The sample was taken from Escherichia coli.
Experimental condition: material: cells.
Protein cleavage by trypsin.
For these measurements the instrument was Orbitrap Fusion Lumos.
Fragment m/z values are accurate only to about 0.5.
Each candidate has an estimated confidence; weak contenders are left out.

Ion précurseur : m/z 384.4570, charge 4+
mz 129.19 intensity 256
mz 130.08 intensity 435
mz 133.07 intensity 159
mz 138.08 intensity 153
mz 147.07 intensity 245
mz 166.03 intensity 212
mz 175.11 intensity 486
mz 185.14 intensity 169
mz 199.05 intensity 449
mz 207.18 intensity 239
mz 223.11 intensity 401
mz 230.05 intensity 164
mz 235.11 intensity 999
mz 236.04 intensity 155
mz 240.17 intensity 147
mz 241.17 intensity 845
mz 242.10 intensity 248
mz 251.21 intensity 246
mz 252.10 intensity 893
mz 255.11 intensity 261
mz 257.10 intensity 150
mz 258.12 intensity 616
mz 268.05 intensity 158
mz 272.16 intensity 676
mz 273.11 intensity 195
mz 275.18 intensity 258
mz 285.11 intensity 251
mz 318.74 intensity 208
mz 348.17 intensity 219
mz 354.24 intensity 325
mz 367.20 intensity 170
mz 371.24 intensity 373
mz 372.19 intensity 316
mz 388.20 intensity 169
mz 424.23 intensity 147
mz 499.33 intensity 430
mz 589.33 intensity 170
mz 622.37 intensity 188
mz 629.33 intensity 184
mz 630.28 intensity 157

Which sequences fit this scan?
#1 TRPC[+57.0215]NFHPHLKK: secure, 99%

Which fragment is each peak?
258.12  b2 or b4 2+
275.18  y2
147.07  y1
622.37  y5
629.33  b5
388.20  y3
230.05  a2
138.08  y2 2+
257.10  y2-H2O
240.17  b2-H2O

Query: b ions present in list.
b5.

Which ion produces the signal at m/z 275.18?
The ion at m/z 275.18 is y2, corresponding to the last 2 residues (KK), charge 1+.

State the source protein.
Molybdenum cofactor biosynthesis protein B (moaB, P0AF00), residues 159 to 170.